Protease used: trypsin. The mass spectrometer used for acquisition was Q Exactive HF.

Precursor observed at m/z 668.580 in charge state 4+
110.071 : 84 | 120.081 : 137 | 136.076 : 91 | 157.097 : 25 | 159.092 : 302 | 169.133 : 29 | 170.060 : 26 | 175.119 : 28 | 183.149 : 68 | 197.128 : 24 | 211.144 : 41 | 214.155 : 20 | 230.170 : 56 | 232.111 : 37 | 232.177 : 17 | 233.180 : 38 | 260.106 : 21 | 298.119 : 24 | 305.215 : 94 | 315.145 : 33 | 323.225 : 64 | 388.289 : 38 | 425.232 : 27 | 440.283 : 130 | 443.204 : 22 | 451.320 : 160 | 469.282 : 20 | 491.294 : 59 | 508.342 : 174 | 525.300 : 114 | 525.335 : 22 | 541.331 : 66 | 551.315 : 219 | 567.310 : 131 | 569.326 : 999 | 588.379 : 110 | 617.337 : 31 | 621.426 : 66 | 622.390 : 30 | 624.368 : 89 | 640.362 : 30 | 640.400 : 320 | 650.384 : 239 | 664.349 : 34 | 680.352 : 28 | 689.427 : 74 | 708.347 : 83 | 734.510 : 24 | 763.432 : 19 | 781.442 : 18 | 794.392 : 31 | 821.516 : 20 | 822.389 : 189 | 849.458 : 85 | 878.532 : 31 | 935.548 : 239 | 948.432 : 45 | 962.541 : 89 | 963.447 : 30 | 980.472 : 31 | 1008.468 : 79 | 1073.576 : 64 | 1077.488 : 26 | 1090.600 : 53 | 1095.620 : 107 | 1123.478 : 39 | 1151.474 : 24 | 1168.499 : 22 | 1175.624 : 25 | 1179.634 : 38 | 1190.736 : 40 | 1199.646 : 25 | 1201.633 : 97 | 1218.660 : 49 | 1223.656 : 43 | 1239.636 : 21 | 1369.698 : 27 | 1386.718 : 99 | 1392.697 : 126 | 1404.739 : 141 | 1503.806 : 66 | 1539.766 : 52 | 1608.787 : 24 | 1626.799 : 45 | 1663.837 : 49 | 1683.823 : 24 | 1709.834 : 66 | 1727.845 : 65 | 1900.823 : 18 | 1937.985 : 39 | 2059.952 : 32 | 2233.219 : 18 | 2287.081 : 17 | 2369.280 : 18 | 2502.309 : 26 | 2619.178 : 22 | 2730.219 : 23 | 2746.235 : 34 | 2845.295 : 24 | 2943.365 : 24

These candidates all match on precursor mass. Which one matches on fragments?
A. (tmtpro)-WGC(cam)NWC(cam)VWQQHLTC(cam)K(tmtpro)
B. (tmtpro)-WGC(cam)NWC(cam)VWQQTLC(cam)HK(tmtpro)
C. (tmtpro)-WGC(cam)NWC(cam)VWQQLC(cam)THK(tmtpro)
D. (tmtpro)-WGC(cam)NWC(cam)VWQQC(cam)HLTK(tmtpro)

The peptide is (tmtpro)-WGC(cam)NWC(cam)VWQQLC(cam)THK(tmtpro) (C).

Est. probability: 99%
What each peak is: 110.071 is imm(H); 159.092 is imm(W); 305.215 is tag ion; 425.232 is y4^2; 443.204 is int(WQQ); 451.320 is y1; 491.294 is b1; 588.379 is y2; 680.352 is a3; 689.427 is y3; 708.347 is b3; 794.392 is a4; 822.389 is b4; 849.458 is y4; 962.541 is y5; 980.472 is a5; 1008.468 is b5; 1073.576 is y6-NH3; 1090.600 is y6; 1151.474 is b6-NH3; 1168.499 is b6; 1201.633 is y7-NH3; 1218.660 is y7; 1386.718 is y8-H2O; 1404.739 is y8; 1503.806 is y9; 1663.837 is y10